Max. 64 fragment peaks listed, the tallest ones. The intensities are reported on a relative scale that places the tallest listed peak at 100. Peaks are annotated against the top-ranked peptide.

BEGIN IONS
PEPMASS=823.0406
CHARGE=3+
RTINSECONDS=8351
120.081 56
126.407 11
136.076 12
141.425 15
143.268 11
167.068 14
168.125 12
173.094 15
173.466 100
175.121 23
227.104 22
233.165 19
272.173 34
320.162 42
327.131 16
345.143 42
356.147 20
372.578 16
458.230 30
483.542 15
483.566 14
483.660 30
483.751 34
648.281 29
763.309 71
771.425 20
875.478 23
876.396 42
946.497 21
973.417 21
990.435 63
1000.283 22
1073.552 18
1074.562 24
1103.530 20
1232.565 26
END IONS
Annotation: {"120.081": "imm(F)", "173.094": "b2", "175.121": "y1", "227.104": "internal PE", "272.173": "y2", "320.162": "b3", "356.147": "internal PEE", "648.281": "y5", "763.309": "y6", "876.396": "y7", "973.417": "y8-NH3", "990.435": "y8", "1103.530": "y9", "1232.565": "y10"}
Top candidate: TAFLAEDFNPEEINLDC(+58.01)TNPR (0.99)
Modifications: carboxymethylation on C17
Formula: C106H159N27O39S
Monoisotopic mass: 2466.1009 Da
Error: -0.4 ppm
Share of listed intensity explained: 48%
Bonds covered: 10 of 20
Protein: Rab-like protein 3 (RABL3, Q5HYI8)
Taxon: Homo sapiens

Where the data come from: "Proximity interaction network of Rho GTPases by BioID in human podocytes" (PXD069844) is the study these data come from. In terms of species, the sample is from Homo sapiens. Recorded for this sample: material: immortalized podocytes, streptavidin pulldown; treatment: BioID bait Rac1; genotype: wild type. The protease here was trypsin. Measured on Orbitrap Fusion.